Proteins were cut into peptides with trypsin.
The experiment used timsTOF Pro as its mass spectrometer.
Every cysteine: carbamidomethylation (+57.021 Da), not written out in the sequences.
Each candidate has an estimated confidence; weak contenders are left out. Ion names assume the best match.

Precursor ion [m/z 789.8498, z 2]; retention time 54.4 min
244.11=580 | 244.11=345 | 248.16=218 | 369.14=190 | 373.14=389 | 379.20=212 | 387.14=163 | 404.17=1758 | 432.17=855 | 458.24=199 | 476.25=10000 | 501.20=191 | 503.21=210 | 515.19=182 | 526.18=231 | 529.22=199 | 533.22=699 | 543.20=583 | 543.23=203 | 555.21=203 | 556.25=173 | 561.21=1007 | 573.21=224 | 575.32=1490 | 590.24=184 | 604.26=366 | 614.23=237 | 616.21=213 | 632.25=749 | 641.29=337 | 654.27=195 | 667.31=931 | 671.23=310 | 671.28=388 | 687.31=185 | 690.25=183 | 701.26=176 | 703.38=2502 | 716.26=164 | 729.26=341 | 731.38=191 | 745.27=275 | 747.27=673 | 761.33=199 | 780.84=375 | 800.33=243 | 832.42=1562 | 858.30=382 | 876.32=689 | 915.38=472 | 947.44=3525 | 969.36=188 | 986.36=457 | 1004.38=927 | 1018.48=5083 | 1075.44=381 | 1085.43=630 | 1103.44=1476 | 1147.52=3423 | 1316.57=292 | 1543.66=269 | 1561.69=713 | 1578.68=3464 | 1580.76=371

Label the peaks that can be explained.
y2 (248.16); y3 (379.20); y4 (476.25); y5 (575.32); y7 (703.38); y8 (832.42); y9 (947.44); y10 (1018.48); y11 (1147.52); y12++ (667.31); y14++ (761.33); b4 (432.17); b5 (561.21); b6 (632.25); b7 (747.27); b8 (876.32); b10 (1004.38); b11 (1103.44); y4-H2O (458.24); y12-NH3 (1316.57); b5-H2O (543.20); b6-H2O (614.23); b7-H2O (729.26); b8-H2O (858.30); b10-H2O (986.36); b11-H2O (1085.43); a4 (404.17); a5 (533.22); a11 (1075.44); p-H2O++ (780.84); p (1578.68); internal GW (244.11)

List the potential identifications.
GMGWEADEGAVPMTK
Posterior probability: 0.99
Other possibilities: none

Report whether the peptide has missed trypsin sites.
No, none.

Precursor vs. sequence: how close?
theoretical_mz=789.8500; error=-0.2 ppm.

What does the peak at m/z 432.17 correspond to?
m/z 432.17: b4, the first 4 residues (GMGW), charge 1+.